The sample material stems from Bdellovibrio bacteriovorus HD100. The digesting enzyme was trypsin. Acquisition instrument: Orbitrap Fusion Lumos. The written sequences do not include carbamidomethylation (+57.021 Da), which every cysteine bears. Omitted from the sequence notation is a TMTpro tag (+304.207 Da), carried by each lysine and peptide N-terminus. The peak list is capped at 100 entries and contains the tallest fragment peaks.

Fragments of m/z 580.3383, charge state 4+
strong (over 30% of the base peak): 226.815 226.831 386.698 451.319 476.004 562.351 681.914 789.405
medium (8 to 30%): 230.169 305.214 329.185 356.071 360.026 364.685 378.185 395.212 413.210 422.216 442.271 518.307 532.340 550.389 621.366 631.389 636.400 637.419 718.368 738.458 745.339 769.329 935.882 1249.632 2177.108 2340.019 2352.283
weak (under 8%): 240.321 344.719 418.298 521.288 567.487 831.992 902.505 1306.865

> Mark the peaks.
y6++ = 518.307, y8++ = 631.389, y9++ = 681.914, y10++ = 738.458, b1 = 442.271, b3++ = 329.185, b4++ = 386.698, b5++ = 422.216, b4-NH3++ = 378.185, b5-H2O++ = 413.210, intact tag = 305.214

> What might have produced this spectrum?
#1 HTNDAITLLKDELAR | almost certain

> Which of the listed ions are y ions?
y6, y8, y9 and y10.